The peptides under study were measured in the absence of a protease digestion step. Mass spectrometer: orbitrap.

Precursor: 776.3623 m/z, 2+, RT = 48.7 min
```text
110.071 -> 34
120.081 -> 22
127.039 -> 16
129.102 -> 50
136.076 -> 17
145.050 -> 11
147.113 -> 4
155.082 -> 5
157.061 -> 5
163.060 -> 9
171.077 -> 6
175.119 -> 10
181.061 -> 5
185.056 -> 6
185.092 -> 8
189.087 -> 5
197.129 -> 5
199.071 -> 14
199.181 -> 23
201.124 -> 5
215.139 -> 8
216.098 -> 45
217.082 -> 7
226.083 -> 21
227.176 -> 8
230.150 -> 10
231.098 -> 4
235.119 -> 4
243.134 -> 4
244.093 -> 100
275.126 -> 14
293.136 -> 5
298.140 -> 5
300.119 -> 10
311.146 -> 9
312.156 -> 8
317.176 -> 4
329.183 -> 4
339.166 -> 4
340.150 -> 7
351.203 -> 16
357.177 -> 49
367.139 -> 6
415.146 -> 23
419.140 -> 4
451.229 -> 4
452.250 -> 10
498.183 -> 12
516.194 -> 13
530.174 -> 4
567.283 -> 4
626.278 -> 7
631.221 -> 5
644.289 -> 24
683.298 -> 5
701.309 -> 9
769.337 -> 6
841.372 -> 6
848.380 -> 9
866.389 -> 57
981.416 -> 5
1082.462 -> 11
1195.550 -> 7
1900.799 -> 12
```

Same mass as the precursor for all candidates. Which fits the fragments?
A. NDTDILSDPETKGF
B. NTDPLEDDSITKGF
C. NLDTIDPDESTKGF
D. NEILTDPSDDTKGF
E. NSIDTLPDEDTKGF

Answer: D (NEILTDPSDDTKGF). b and y ions that find a matching peak: 2 for A, 3 for B, 2 for C, 10 for D and 3 for E.

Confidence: 0.99
Marked peaks:
mz,ion
351.203,y3+
452.250,y4+
567.283,y5+
769.337,y7+
866.389,y8+
981.416,y9+
1082.462,y10+
1195.550,y11+
244.093,b2+
357.177,b3+
848.380,y8-H2O+
226.083,b2-H2O+
339.166,b3-H2O+
340.150,b3-NH3+
216.098,a2+
329.183,a3+
185.092,int PS
189.087,int TD-CO
197.129,int LT-H2O
199.071,int TD-H2O
199.181,int IL-CO
215.139,int LT
217.082,int TD
227.176,int IL
230.150,int TK
243.134,int EI
300.119,int DPS
415.146,int DPSD
419.140,int SDDT
516.194,int PSDDT
644.289,int PSDDTK
120.081,imm F